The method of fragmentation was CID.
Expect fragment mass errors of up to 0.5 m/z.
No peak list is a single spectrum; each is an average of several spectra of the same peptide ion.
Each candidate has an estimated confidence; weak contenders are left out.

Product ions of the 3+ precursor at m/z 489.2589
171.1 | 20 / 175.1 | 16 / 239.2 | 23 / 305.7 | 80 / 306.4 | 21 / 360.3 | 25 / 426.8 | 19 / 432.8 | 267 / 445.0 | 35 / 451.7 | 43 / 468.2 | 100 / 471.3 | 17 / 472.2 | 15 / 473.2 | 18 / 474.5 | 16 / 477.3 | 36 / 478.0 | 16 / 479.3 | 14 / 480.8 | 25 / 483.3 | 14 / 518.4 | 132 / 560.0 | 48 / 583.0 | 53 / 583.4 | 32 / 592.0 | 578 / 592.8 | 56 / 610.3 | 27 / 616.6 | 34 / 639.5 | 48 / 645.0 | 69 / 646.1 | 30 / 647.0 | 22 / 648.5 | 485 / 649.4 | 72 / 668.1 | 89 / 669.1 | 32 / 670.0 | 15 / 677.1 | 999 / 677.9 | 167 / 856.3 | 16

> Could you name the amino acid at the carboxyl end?
Arginine, symbol R.

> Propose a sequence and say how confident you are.
IGLFM[Oxidation]YDHLGKR
Posterior probability: 0.99

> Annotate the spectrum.
360.3 → y3
610.3 → y5
305.7 → y5++
445.0 → y7++
518.4 → y8++
592.0 → y9++
648.5 → y10++
432.8 → y10+++
677.1 → y11++
451.7 → y11+++
171.1 → b2
856.3 → b7
639.5 → y10-H2O++
668.1 → y11-H2O++

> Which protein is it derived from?
Aerobic glycerol-3-phosphate dehydrogenase (glpD, P13035), residues 103 to 114.

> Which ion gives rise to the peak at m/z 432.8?
m/z 432.8 is assigned as y10+++, that is, the last 10 residues (LFMYDHLGKR), charge 3+.